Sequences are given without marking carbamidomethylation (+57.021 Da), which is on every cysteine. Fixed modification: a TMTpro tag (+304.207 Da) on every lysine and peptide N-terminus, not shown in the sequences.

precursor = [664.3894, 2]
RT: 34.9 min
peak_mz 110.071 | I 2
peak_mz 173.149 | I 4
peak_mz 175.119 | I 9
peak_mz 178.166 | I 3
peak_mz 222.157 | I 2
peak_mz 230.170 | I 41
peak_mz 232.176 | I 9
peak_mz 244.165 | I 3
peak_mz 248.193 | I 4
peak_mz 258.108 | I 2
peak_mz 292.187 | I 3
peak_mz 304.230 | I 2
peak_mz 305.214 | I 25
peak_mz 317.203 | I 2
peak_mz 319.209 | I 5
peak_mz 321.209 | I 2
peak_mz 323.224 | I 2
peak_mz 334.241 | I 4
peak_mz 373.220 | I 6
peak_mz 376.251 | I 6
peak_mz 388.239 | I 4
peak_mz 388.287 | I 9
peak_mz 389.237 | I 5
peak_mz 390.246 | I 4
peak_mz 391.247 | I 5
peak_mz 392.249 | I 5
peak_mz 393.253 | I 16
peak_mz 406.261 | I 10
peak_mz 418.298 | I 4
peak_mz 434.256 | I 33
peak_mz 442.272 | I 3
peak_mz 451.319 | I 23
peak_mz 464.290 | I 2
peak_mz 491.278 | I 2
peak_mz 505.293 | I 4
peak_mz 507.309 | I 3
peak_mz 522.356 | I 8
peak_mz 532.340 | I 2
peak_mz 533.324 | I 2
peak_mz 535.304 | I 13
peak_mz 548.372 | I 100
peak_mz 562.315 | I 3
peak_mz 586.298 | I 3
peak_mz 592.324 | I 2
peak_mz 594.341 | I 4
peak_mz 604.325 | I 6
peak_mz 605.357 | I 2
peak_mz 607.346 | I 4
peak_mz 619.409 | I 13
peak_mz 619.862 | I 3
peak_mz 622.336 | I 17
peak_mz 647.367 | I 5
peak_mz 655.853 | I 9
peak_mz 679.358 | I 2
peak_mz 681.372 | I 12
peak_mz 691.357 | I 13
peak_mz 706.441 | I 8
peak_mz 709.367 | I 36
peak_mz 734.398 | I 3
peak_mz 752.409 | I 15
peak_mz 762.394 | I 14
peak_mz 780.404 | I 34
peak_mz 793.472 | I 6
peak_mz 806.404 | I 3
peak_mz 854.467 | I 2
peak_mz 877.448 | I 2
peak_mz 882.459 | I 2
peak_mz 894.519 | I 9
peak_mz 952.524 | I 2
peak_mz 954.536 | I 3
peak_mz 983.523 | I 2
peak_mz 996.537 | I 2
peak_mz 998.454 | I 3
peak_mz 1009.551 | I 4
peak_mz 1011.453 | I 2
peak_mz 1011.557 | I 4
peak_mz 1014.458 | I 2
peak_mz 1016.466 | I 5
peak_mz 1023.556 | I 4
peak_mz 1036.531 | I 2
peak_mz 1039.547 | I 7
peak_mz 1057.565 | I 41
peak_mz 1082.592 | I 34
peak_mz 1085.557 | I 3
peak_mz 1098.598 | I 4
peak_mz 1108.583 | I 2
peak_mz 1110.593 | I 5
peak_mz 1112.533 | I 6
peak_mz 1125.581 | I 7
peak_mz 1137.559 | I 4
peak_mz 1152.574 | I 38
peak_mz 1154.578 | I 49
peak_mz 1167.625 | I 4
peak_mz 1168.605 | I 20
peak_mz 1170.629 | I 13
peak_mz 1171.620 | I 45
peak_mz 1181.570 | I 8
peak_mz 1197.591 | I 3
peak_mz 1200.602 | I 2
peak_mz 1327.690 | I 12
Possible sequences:
1. ETSSAPK - 99%
Error: +0.2 ppm | Intensity explained: 41% | Bond coverage: 6 of 6 | Protein: Bifunctional glutamate/proline--tRNA ligase (Eprs1, Q8CGC7) | Measured neutral mass: 1326.764 Da
Annotated peaks: 305.214 -> whole tag | 406.261 -> a1 | 434.256 -> b1 | 451.319 -> y1 | 507.309 -> a2 | 535.304 -> b2 | 548.372 -> y2 | 594.341 -> a3 | 604.325 -> b3-H2O | 619.409 -> y3 | 622.336 -> b3 | 681.372 -> a4 | 691.357 -> b4-H2O | 706.441 -> y4 | 709.367 -> b4 | 752.409 -> a5 | 762.394 -> b5-H2O | 780.404 -> b5 | 793.472 -> y5 | 894.519 -> y6

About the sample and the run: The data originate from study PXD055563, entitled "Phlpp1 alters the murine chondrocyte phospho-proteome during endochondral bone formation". organism=Mus musculus. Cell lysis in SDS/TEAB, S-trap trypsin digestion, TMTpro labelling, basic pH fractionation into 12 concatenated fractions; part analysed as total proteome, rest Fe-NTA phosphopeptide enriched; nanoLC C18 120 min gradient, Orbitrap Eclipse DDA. Sample details: material: chondrocytes; extract: total protein (unenriched); fraction: 11. Digestion protease: trypsin.